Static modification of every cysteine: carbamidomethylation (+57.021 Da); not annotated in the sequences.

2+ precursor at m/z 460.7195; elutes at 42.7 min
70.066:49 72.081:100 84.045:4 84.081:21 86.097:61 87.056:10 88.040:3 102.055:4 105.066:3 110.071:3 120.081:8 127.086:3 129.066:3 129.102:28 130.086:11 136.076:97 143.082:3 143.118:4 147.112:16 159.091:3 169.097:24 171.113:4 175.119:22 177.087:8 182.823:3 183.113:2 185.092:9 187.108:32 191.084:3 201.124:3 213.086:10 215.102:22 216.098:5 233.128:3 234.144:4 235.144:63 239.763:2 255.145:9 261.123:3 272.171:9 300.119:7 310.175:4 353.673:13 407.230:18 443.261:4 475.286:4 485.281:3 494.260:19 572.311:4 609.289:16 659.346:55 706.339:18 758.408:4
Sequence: VDPDSPYK
ID confidence: near certain
PTMs: none
Chemical formula: C41H61N9O15
Calculated monoisotopic mass: 919.4287 Da
Intensity explained: 59%
Bonds covered: 6 of 7
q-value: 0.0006
From protein: Purple acid phosphatase (Pap3, Q6YGT9)
Residues: 187-194
Neutral mass: 919.424 Da
Peak assignments:
* 147.112 = y1
* 310.175 = y2
* 407.230 = y3
* 494.260 = y4
* 609.289 = y5
* 706.339 = y6
* 353.673 = y6++
* 215.102 = b2
* 129.102 = y1-H2O
* 130.086 = y1-NH3
* 187.108 = a2
* 185.092 = int. SP
* 213.086 = int. DP
* 233.128 = int. PY-CO
* 261.123 = int. PY
* 300.119 = int. PDS
* 70.066 = P immonium
* 72.081 = V immonium
* 84.081 = K-NH3 immonium
* 88.040 = D immonium
* 136.076 = Y immonium

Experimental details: Origin (species): Glycine max. Leaf protein extracted with a plant total protein kit after methanol/acetone washes, tryptic digestion, shotgun LC-MS/MS on Orbitrap, Mascot search against soybean RefSeq. The sample: material: leaf; setting: growth chamber, vermiculite; time: 28 days after planting. Peptides were generated by digestion with trypsin. The instrument in this experiment was Q Exactive HF.